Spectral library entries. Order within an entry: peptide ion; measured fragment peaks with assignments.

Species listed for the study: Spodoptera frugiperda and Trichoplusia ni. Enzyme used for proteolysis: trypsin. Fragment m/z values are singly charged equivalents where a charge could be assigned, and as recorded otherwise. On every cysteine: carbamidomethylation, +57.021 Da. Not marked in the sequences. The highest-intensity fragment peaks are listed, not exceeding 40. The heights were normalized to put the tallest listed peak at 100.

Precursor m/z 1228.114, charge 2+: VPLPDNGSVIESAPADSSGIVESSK
169.134 7 a2+
197.129 15 b2+
234.144 5 y2+
310.213 5 b3+
321.177 17 y3+
327.131 6 internal PDN
450.221 14 y4+
549.289 19 y5+
552.238 15
570.250 8 internal PDNGSV
628.299 5
683.336 10
719.396 9 y7+
727.365 5
762.375 8 b8-H2O+
780.390 9 b8+
806.423 9 y8+
812.378 6
856.408 6
861.443 7 b9-H2O+
879.456 11 b9+
893.462 32 y9+
992.539 12 b10+
1008.484 11 y10+
1121.584 7 b11+
1158.562 6 y12-H2O+
1176.576 100 y12+
1247.616 21 y13+
1261.635 12 b13-H2O+
1279.659 10 b13+
1334.648 32 y14+
1445.676 7 y15-H2O+
1463.690 32 y15+
1576.782 15 y16+
1577.772 18
1675.845 8 y17+
2128.012 9 y22-H2O+
2146.020 24 y22+
2437.217 7
2455.198 38
How sure: confident, 99%

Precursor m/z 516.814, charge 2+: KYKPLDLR
120.081 2
129.103 58
136.075 2 Imm-Y
152.396 2
159.092 9
175.119 11 y1+
178.210 4
228.081 2
239.095 4
247.145 8
271.176 3 y2-NH3+
274.156 3 b2-H2O+
275.141 4 b2-NH3+
288.204 100 y2+
292.166 22 b2+
304.113 2
326.171 2 internal PLD
371.236 9 y6++
420.263 10 b3+
423.220 7
475.716 3
484.726 7
507.748 4
508.306 4 prec-NH3++
613.367 97 y5+
741.465 44 y6+
745.422 27 b6+
853.354 2
904.527 37 y7+
905.518 14
1032.635 86
How sure: confident, 99%